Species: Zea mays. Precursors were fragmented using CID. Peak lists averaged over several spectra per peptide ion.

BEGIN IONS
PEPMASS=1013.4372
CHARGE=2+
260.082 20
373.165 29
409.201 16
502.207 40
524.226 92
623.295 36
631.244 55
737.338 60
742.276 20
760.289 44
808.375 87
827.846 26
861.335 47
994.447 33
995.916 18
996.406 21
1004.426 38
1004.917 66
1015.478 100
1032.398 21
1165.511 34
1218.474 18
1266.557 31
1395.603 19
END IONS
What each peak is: y3 409.201, y4 524.226, y5 623.295, y6 737.338, y7 808.375, y8 994.447, y10 1165.511, y11 1266.557, y12 1395.603, b3 260.082, b4 373.165, b5 502.207, b6 631.244, b7 760.289, b8 861.335, b10 1032.398, b11 1218.474, b7-18 742.276, parent-18^2 1004.426, parent-17^2 1004.917
Peptide matches:
1. DSGLEEETGNWANVDDFK - 99%
Modifications: none
Formula: C86H124N22O35
Matched intensity: 83%
Backbone bonds with an ion: 12 of 17
Order not shown by the fragments: D1-G3, G9-N10, D16-K18